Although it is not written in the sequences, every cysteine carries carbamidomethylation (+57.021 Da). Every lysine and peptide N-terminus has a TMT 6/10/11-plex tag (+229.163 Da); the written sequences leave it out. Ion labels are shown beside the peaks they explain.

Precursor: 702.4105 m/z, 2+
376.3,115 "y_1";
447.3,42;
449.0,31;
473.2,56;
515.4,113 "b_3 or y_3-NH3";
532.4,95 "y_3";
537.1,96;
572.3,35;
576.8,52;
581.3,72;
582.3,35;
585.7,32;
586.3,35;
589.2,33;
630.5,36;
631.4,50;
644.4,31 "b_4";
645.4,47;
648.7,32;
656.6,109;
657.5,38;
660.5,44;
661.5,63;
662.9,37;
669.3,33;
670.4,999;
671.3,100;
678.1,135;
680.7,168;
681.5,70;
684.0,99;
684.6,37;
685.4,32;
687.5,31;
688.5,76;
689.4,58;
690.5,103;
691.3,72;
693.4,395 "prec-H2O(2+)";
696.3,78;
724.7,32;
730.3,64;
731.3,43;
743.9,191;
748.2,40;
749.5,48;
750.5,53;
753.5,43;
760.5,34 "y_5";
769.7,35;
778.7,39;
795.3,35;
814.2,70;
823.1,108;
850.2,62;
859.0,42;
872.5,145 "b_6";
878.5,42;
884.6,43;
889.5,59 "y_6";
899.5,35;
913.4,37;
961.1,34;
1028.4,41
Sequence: GLDELDGVK, tentative
Neutral mass: 1402.806 Da

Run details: The sample was prepared from Homo sapiens. Conditions of this sample: fraction: 17. Proteins were digested with trypsin. The measurements used Orbitrap Fusion Lumos as the mass spectrometer and CID for fragmentation. The fragment scans are low resolution (about ±0.5 m/z).